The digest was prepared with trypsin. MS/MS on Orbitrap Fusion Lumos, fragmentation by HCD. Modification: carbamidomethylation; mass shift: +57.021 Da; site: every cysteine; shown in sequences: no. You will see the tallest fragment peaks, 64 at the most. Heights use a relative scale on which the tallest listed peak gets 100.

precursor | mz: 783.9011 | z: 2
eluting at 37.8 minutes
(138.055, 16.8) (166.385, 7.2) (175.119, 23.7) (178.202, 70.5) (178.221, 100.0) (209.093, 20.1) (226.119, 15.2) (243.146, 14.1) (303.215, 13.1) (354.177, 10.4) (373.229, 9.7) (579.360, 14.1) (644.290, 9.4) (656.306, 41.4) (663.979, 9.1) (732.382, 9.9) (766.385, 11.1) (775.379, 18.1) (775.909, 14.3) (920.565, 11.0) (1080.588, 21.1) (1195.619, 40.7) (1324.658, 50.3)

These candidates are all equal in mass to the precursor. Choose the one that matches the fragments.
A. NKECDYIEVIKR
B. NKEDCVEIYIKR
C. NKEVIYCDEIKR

Option B. For the b and y ions, the match counts are 6 for A, 8 for B and 5 for C.

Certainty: very high
Peaks accounted for: y(1)+ 175.119; y(2)+ 303.215; y(4)+ 579.360; y(7)+ 920.565; y(8)+ 1080.588; y(9)+ 1195.619; y(10)+ 1324.658; b(2)+ 243.146; b(2)-NH3+ 226.119; b(3)-H2O+ 354.177; parent-NH3++ 775.379